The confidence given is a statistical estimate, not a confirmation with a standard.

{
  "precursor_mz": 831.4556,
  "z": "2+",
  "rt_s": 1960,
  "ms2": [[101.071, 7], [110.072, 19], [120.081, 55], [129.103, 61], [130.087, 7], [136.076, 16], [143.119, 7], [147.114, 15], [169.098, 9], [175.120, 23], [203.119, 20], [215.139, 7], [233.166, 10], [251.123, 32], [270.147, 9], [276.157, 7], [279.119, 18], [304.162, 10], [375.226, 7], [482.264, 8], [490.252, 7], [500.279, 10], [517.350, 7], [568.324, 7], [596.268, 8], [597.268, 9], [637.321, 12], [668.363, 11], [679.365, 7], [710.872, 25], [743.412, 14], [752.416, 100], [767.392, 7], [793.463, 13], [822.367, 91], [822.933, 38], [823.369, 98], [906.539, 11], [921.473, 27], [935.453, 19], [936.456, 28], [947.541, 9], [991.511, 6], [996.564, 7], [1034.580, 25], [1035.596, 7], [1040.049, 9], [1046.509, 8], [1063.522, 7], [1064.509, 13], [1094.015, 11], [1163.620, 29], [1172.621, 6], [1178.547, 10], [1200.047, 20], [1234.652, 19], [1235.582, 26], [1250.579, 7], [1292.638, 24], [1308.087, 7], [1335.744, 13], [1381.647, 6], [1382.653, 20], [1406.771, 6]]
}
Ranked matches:
- SAPATAEQLFETLRK - confident
PTMs: none | Elemental formula: C73H120N20O24 | Precursor mass error: +11.0 ppm | Protein: ferredoxin:thioredoxin reductase (DVU_0884, Q72DP5) | Protein positions: 2-16 | Taxon: Nitratidesulfovibrio vulgaris
Peak labels: 101.071 = imm. Q | 120.081 = imm. F | 129.103 = y1-H2O+ | 130.087 = y1-NH3+ | 147.114 = y1+ | 270.147 = int(PAT) | 517.350 = y4+ | 668.363 = y11++ | 743.412 = y13-H2O++ | 752.416 = y13++ | 793.463 = y6+ | 822.933 = parent-NH3++ | 906.539 = y7+ | 1034.580 = y8+ | 1163.620 = y9+ | 1335.744 = y11+ | 1406.771 = y12+
Likely interfering peptide: FMFGNQLPEYEER/2 at m/z 830.38, with 175.120 = y1+ | 279.119 = b2+ | 304.162 = y2+ | 596.268 = y4+ | 822.367 = y6+ | 935.453 = b8+ | 1381.647 = y11+

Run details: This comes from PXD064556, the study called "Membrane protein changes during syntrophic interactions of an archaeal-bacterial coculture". Organisms in this study: Nitratidesulfovibrio vulgaris str. Hildenborough and Methanococcus maripaludis S2. Sample conditions: material: whole cells; medium: CCMA medium, anaerobic, 37 °C; time: stationary phase. Proteins were subjected to digestion with trypsin. Precursors were fragmented using HCD; instrument: Orbitrap Exploris 480.